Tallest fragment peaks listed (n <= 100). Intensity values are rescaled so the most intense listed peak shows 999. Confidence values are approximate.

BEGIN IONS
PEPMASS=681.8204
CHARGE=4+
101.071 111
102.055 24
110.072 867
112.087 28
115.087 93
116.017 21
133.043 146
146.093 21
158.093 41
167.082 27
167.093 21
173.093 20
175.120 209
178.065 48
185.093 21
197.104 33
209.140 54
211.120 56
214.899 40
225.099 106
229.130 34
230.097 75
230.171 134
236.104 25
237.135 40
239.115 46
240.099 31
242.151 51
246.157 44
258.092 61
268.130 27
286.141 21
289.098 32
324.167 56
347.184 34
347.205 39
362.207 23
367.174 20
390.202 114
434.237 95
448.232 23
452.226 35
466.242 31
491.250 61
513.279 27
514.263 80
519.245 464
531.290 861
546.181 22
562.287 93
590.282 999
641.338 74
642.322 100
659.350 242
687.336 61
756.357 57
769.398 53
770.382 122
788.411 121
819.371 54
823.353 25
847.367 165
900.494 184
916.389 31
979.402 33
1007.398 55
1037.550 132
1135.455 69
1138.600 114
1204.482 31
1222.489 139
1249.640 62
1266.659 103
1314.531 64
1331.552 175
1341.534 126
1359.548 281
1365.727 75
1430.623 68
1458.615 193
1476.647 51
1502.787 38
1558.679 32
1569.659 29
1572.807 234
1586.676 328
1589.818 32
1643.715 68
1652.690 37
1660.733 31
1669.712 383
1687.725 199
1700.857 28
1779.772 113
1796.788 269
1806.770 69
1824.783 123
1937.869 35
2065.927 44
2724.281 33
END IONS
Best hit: (tmt)-C(cam)EAPC(cam)C(cam)QSHVQTHLQQPSTAR - confident
PTMs: a TMT 6/10/11-plex tag on the N-terminus, carbamidomethylation on C1, carbamidomethylation on C5 and carbamidomethylation on C6; Calculated mass: 2723.2529 Da; Explained intensity: 89%; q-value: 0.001; Neutral mass: 2723.252 Da; Stretches of unproven order: none
Identified fragments:
- y1 +R, 175.12
- y2 +A, 246.16
- y3 +T, 347.21
- y4 +S, 434.24
- y5 +P, 531.29
- y6 +Q, 659.35
- y8 +LQ, 900.49
- y9 +H, 1037.55
- y10 +T, 1138.60
- y11 +Q, 1266.66
- y12 +V, 1365.73
- y13 +H, 1502.79
- y14 +S, 1589.82
- b1 +(tmt)-C(cam), 390.20
- b2 +E, 519.25
- b3 +A, 590.28
- b4 +P, 687.34
- b5 +C(cam), 847.37
- b6 +C(cam), 1007.40
- b7 +Q, 1135.46
- b8 +S, 1222.49
- b9 +H, 1359.55
- b10 +V, 1458.62
- b11 +Q, 1586.68
- b12 +T, 1687.73
- b13 +H, 1824.78
- b14 +L, 1937.87
- b15 +Q, 2065.93
- y1-NH3, 158.09
- y2-NH3, 229.13
- y5-H2O, 513.28
- y5-NH3, 514.26
- y6-H2O, 641.34
- y6-NH3, 642.32
- y7-H2O, 769.40
- y7-NH3, 770.38
- y11-NH3, 1249.64
- y15-NH3, 1700.86
- b8-H2O, 1204.48
- b9-H2O, 1341.53
- b11-NH3, 1569.66
- b12-H2O, 1669.71
- b13-H2O, 1806.77
- a1, 362.21
- a2, 491.25
- a3, 562.29
- a5, 819.37
- a6, 979.40
- a9, 1331.55
- a10, 1430.62
- a11, 1558.68
- a13, 1796.79
- prec, 2724.28
- int(PS-H2O), 167.08
- int(TA), 173.09
- int(PS), 185.09
- int(SH-CO), 197.10
- int(HV-CO), 209.14
- int(TH-CO), 211.12
- int(SH), 225.10
- int(PC(cam)-CO), 230.10
- int(HV), 237.14
- int(TH), 239.12
- int(LQ), 242.15
- int(PC(cam)), 258.09
- int(PST-H2O), 268.13
- int(PST), 286.14
- int(C(cam)Q), 289.10
- int(SHV), 324.17
- int(QTH), 367.17
- int(QSHV), 452.23
- int(HVQT), 466.24
- int(PC(cam)C(cam)Q), 546.18
- Imm-Q, 101.07
- Imm-E, 102.06
- Imm-H, 110.07
- Imm-R-NH3, 112.09
- Imm-C(cam), 133.04
- tag ion, 230.17

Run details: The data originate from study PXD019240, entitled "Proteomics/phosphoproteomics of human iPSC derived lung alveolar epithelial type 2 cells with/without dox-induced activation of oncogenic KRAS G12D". Sample origin: Homo sapiens. Conditions of this sample: strain: iPSC line with NKX2-1 GFP and SFTPC tdTomato reporters; material: iPSC-derived alveolar epithelial type 2 cells; genotype: doxycycline-inducible KRAS G12D in AAVS1; extract: whole proteome; tmt mix: doxycycline vs vehicle. enzyme=trypsin. These spectra were measured on Q Exactive HF-X. Processing: isotope clusters collapsed and converted to charge 1; other peaks left as measured.